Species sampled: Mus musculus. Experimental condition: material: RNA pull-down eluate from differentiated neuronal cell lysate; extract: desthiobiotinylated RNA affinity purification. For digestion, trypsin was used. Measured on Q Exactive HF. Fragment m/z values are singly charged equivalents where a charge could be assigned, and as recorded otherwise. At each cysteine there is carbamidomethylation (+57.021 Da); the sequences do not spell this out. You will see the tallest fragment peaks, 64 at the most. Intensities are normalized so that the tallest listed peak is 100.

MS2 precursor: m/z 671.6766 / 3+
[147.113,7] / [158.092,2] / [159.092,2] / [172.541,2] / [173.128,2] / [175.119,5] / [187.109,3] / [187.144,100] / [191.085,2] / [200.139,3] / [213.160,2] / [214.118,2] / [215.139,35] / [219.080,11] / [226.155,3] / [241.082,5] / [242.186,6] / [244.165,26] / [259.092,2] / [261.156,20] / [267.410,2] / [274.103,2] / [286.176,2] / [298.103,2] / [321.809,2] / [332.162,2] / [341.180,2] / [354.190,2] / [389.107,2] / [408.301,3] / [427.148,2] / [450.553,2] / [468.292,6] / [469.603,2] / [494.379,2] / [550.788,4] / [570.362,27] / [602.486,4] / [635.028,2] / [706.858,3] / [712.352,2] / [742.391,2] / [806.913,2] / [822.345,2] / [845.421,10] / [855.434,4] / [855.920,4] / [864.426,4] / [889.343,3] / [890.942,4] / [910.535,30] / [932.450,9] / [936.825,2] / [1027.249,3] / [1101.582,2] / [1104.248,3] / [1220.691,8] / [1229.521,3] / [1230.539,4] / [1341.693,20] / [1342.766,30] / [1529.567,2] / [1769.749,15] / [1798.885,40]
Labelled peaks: 147.113 = y(1) +K; 261.156 = y(2) +N; 570.362 = y(5) +PLV; 910.535 = y(8) +PKD; 706.858 = y(13)^2; 806.913 = y(15)^2 +SL; 864.426 = y(16)^2 +D; 1798.885 = y(17) +A; 215.139 = b(2) +TL; 286.176 = b(3) +A; 855.920 = y(16)-NH3^2; 890.942 = y(17)-H2O^2; 187.144 = a(2); 213.160 = int LV; 214.118 = int VN; 226.155 = int PK; 274.103 = int ADS; 341.180 = int DPK
Suggested sequence: TLADSLDSANDPKDPLVNK (probable, 90%)
Modified residues: none; Matched intensity: 55%; Protein's organism: Mus musculus; Precursor neutral mass: 2012.008 Da